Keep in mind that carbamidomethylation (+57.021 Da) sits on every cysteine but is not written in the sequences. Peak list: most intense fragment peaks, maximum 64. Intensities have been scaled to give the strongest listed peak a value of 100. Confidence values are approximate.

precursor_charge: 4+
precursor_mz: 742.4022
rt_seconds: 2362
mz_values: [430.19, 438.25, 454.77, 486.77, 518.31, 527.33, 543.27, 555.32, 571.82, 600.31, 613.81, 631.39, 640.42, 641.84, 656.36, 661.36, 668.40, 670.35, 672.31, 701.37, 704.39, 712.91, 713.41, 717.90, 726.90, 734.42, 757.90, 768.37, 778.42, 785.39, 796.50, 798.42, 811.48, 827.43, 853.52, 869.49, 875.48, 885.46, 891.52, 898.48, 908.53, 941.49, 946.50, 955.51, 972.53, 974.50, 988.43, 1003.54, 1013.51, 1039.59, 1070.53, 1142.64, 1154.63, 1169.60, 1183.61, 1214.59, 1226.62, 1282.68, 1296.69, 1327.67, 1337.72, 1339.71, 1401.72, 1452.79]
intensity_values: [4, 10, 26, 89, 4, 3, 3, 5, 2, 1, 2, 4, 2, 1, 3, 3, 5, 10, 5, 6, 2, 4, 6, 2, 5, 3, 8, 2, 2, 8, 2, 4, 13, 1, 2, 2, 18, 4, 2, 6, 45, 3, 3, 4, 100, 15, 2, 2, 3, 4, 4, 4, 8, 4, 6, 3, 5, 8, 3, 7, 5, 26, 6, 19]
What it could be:
- IGVGEVIKGWDQGILGSDGIPPM[Oxidation]LTGGKR, confident, 99%
PTMs: oxidation on M23
Molecular formula: C131H216N36O40S
Calculated mass: 2965.5695 Da
Mass error: +3.4 ppm
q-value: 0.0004
Order not shown by the fragments: I1-V6, G16-D18, T25-R29
Ions assigned: 438.25 is y8 2+; 454.77 is y9-CH4SO 2+; 486.77 is y9 2+; 518.31 is y5; 527.33 is a6; 555.32 is b6; 571.82 is y11 2+; 631.39 is y6; 641.84 is b12 2+; 661.36 is b13-H2O 2+; 668.40 is b7; 670.35 is b13 2+; 701.37 is y14 2+; 717.90 is b14-H2O 2+; 726.90 is b14 2+; 757.90 is y15 2+; 778.42 is y7; 796.50 is b8; 811.48 is y8-CH4SO; 853.52 is b9; 875.48 is y8; 898.48 is y18-NH3 2+; 908.53 is y9-CH4SO; 941.49 is b19 2+; 955.51 is y9-NH3; 972.53 is y9; 1039.59 is b10; 1142.64 is y11; 1154.63 is b11; 1282.68 is b12; 1327.67 is y13-NH3; 1337.72 is y14-CH4SO; 1339.71 is b13; 1401.72 is y14; 1452.79 is b14

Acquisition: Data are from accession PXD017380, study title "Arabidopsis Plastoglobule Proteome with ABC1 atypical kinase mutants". The sample derives from Arabidopsis thaliana. Sample details: strain: Col-0; time: 2.5 weeks growth; medium: soil, 16 hour photoperiod. Protease for the digest: trypsin. Data acquired on Q Exactive.